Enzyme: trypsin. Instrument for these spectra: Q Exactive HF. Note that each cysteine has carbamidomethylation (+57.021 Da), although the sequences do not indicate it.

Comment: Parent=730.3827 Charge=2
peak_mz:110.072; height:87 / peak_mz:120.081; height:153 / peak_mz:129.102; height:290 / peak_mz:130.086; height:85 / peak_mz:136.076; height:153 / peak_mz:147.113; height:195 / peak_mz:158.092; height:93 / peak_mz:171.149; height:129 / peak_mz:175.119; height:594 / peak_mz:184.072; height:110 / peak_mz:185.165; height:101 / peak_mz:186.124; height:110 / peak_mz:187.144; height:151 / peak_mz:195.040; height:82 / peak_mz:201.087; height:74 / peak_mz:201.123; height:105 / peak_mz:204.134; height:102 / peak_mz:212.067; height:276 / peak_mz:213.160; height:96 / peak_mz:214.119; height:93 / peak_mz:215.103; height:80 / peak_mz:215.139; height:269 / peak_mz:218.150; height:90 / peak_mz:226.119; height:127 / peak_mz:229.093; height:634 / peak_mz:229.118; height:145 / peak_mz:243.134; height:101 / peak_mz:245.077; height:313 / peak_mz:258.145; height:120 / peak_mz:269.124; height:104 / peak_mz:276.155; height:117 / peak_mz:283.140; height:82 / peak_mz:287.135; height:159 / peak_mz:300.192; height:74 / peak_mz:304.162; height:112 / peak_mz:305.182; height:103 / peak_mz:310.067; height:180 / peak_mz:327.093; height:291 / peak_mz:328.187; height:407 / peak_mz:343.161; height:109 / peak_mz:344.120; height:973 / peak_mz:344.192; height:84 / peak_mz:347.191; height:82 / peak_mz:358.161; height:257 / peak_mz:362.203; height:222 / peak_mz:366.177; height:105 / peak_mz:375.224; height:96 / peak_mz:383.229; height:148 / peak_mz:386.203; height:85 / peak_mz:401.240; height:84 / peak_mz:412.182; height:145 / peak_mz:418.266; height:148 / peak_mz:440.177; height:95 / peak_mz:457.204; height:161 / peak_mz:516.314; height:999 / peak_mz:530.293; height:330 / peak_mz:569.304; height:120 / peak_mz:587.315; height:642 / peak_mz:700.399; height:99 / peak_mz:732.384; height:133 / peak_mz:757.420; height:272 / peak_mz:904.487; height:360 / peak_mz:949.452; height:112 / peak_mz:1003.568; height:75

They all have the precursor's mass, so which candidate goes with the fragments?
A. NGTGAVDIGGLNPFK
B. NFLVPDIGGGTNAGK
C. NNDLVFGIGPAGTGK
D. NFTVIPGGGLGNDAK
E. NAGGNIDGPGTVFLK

C = NNDLVFGIGPAGTGK.

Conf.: 99%
Explained peaks:
  120.08 Imm-F
  129.10 y1-H2O
  130.09 y1-NH3
  147.11 y1
  185.17 internal-LV-CO
  186.12 y2-H2O
  201.12 internal-DL-CO
  204.13 y2
  212.07 b2-NH3
  213.16 internal-LV
  226.12 internal-GPA
  229.09 b2
  229.12 internal-DL
  283.14 internal-GPAG
  287.14 internal-AGTG
  305.18 y3
  327.09 b3-NH3
  328.19 internal-DLV
  343.16 internal-NDL
  344.12 b3
  344.19 y4-H2O
  362.20 y4
  440.18 b4-NH3
  457.20 b4
  530.29 y6
  569.30 y7-H2O
  587.32 y7
  700.40 y8
  757.42 y9
  904.49 y10